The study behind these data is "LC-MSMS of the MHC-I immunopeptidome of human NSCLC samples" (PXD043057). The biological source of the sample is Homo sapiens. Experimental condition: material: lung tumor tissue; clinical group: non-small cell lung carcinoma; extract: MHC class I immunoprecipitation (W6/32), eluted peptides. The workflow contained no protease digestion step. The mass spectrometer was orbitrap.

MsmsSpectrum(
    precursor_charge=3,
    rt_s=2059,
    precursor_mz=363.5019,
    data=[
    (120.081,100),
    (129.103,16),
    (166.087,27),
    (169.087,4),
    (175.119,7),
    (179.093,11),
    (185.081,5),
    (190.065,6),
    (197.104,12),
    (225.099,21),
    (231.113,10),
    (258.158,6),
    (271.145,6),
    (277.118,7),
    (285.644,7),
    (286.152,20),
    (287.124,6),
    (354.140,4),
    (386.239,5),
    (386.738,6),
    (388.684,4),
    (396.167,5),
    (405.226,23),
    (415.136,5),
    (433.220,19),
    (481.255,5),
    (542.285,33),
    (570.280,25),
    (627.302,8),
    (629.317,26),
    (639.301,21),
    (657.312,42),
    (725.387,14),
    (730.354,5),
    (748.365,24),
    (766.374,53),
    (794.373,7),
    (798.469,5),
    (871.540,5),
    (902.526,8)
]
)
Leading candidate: REFHSHEF (very high)
Molecular formula: C49H65N15O14
Theoretical neutral mass: 1087.4835 Da
Cleavages seen: 6 of 7
Source protein: Osteopontin (SPP1, P10451)
Position in protein: 271-278
Taxon: Homo sapiens
Order not shown by the fragments: R1-E2
Peak identities: 166.087 y1 | 286.152 b2 | 433.220 b3 | 570.280 b4 | 285.644 b4++ | 657.312 b5 | 794.373 b6 | 277.118 y2-H2O | 639.301 b5-H2O | 388.684 b6-H2O++ | 258.158 a2 | 405.226 a3 | 542.285 a4 | 629.317 a5 | 766.374 a6 | 197.104 int. HS-CO | 225.099 int. HS | 354.140 int. SHE | 120.081 imm. F